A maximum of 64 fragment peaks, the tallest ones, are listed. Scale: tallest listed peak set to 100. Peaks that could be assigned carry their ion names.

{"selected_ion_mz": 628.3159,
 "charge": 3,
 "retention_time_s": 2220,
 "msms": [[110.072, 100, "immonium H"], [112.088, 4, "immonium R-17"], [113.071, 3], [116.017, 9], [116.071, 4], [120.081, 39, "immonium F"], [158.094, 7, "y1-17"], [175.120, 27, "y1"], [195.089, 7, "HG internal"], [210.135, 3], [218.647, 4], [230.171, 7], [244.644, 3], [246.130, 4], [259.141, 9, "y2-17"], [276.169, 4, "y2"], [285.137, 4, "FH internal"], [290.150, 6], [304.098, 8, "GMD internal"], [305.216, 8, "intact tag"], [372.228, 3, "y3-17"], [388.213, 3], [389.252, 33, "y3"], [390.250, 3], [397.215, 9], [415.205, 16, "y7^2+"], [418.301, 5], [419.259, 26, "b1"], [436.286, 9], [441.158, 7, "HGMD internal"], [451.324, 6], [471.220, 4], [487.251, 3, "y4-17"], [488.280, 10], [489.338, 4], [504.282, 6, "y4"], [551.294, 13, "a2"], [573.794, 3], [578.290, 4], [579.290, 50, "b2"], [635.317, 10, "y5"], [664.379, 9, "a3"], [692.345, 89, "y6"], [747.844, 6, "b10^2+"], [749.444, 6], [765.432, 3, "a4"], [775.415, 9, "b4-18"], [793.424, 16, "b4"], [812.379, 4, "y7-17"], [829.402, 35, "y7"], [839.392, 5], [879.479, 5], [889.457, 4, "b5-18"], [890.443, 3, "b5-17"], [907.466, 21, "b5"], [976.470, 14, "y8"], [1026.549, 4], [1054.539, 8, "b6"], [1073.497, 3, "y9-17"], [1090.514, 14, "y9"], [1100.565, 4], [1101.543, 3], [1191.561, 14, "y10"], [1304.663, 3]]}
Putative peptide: (tmtpro)-NC(cam)LTNFHGMDLTR (confidence 99%)
Calculated monoisotopic mass: 1881.9150 Da
Error: +5.8 ppm
Intensity explained: 82%
Bonds covered: 12 of 12
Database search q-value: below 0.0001
Neutral mass: 1881.926 Da
Residues the ladder does not order: none

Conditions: Derived from Mus musculus. Experimental condition: material: medial prefrontal cortex. Enzyme: trypsin. Instrument for these spectra: Orbitrap Fusion Lumos.